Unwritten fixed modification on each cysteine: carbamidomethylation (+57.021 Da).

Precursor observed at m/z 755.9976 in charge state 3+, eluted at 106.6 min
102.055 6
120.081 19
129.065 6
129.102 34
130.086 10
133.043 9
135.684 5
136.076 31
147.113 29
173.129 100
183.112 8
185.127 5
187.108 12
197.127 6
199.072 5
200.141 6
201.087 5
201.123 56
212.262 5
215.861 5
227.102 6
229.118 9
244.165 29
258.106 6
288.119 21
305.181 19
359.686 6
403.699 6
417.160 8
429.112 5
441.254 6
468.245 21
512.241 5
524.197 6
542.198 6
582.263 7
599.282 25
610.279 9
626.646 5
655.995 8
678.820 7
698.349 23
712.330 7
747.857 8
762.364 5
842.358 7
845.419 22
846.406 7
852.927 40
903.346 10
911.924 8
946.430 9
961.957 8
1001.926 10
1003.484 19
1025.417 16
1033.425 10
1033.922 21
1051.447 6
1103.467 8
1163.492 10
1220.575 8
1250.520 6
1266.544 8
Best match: TVLM[Oxidation]NHCSGSCGTFVMYSAK (confidence 90%)
PTMs: oxidation on M4
Elemental formula: C94H148N26O31S4
Calculated mass: 2264.9687 Da
Error: +1.0 ppm
Intensity explained: 56%
Bond coverage: 9 of 19
Protein: Mucin-2 (MUC2, Q02817)
Protein positions: 5202-5221
Organism: Homo sapiens
Observed mass: 2264.971 Da
Residues the ladder does not order: T1-V2, L3-S10, G12-T13, S18-A19
Peak annotations:
- F immonium, 120.081
- y1-H2O, 129.102
- y1-NH3, 130.086
- C(cam) immonium, 133.043
- Y immonium, 136.076
- y1, 147.113
- a2, 173.129
- b2-H2O, 183.112
- y2-H2O, 200.141
- b2, 201.123
- y3, 305.181
- y4, 468.245
- y10++, 582.263
- y5, 599.282
- y6, 698.349
- y7, 845.419
- y9, 1003.484
- y18++, 1033.425
- y18++ M+1, 1033.922
- b19-H2O++, 1051.447
- b10, 1103.467

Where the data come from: Source organism: Homo sapiens. Sample conditions: material: colorectal tissue, microdissected cells (FFPE); clinical group: normal mucosa. Protease: trypsin. MS2 fragmentation method: HCD.